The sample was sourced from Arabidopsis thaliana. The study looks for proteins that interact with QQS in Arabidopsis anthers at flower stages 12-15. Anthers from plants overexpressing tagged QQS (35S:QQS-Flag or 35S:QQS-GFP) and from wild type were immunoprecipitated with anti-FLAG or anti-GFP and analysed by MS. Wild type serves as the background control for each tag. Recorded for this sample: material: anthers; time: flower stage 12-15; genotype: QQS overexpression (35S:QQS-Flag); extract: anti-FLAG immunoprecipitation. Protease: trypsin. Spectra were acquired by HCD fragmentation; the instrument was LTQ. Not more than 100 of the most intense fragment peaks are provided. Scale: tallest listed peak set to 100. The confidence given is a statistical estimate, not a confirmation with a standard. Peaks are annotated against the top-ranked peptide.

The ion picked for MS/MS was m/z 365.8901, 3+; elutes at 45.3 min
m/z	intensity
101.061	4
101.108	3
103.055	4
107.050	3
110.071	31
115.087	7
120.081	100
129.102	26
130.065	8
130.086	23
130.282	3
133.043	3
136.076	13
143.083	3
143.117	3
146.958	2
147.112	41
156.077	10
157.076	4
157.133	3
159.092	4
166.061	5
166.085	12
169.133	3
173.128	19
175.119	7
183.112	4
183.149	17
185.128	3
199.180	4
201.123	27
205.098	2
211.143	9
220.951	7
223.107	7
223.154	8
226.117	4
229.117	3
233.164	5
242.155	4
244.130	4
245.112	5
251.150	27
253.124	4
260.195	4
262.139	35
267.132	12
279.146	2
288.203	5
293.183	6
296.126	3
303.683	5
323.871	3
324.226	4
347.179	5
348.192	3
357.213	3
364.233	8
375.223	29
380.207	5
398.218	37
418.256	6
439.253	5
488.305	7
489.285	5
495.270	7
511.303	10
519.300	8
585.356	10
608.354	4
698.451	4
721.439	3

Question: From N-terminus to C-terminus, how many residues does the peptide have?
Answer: Residue count: 9.

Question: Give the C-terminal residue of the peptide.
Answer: The residue is lysine (K).

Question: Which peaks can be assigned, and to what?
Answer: y1 +K = 147.112 | y2 +D = 262.139 | y3 +I = 375.223 | y4 +I = 488.305 | y5 +P = 585.356 | y5++ = 293.183 | y6 +L = 698.451 | y7++ +H = 418.256 | b3 +FLH = 398.218 | b4 +L = 511.303 | b5 +P = 608.354 | b6 +I = 721.439 | y1-H2O = 129.102 | y1-NH3 = 130.086 | y2-H2O = 244.130 | y2-NH3 = 245.112 | y3-H2O = 357.213 | b3-H2O = 380.207 | a2 = 233.164 | internal LP-CO = 183.149 | internal ID-CO = 201.123 | internal LP = 211.143 | internal LH-CO = 223.154 | internal ID = 229.117 | internal LH = 251.150 | internal LPI = 324.226 | internal LHL = 364.233 | internal PIID = 439.253 | K immonium = 101.108 | H immonium = 110.071 | F immonium = 120.081

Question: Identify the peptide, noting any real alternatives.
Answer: FLHLPIIDK
Chance of being right: 0.99

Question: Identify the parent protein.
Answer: CBS domain-containing protein CBSCBSPB3 (CBSCBSPB3, Q9LF97), residues 327 to 335.

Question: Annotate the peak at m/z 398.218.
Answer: Ion b3 is the peak at m/z 398.218: the first 3 residues (FLH), charge 1+.

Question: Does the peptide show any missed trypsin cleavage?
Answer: It has none.

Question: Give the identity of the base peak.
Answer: The peak at m/z 120.081 belongs to F immonium, i.e. the immonium ion of phenylalanine.